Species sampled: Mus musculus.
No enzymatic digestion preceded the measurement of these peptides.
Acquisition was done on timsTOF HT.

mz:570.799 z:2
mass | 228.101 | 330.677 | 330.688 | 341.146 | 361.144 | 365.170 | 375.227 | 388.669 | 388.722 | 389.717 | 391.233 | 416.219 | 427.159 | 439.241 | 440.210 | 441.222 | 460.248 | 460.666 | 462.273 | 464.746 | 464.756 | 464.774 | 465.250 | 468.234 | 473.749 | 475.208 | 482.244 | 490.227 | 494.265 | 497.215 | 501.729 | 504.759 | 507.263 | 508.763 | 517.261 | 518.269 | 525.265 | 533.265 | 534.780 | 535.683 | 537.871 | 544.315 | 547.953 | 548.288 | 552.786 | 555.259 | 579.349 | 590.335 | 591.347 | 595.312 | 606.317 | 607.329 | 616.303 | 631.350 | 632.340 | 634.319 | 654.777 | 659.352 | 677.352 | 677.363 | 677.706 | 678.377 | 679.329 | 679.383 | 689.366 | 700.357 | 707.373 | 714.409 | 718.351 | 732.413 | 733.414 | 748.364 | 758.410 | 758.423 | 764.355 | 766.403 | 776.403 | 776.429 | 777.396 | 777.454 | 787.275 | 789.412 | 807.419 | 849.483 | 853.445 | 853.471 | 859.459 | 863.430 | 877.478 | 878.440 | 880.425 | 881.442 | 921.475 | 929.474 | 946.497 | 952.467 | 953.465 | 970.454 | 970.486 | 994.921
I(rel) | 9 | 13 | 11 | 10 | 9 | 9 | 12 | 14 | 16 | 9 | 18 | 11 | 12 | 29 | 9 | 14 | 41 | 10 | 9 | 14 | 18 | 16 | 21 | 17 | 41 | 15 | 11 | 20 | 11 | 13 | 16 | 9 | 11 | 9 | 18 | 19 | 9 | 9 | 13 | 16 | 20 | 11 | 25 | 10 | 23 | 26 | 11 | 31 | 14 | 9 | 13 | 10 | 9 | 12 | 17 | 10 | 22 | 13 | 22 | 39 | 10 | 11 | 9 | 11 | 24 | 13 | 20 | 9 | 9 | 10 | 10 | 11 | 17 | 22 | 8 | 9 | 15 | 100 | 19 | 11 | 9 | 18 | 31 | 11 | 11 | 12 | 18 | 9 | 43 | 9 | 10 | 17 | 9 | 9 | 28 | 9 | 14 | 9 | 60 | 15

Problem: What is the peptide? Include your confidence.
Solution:
1. AVYKQSVTSSA, 0.99

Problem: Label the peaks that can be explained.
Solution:
y4 365.170
y7 +QSV 679.329
y8 +K 807.419
y9 +Y 970.486
b4 462.273
b5 +Q 590.335
b6 +S 677.363
b7 +V 776.429
b7++ 388.722
b8 +T 877.478
b8++ 439.241
y6-H2O 533.265
y8-H2O 789.412
y9-H2O 952.467
y9-NH3 953.465
b6-H2O 659.352
b6-NH3++ 330.677
b7-H2O 758.423
b8-H2O 859.459
b9-H2O 946.497
b9-H2O++ 473.749
b10-H2O++ 517.261
a8 849.483
internal VYK 391.233

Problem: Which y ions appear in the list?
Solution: y4, y7, y8 and y9.

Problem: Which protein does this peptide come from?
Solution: Nck-associated protein 1 (Nckap1, P28660), residues 1118 to 1128.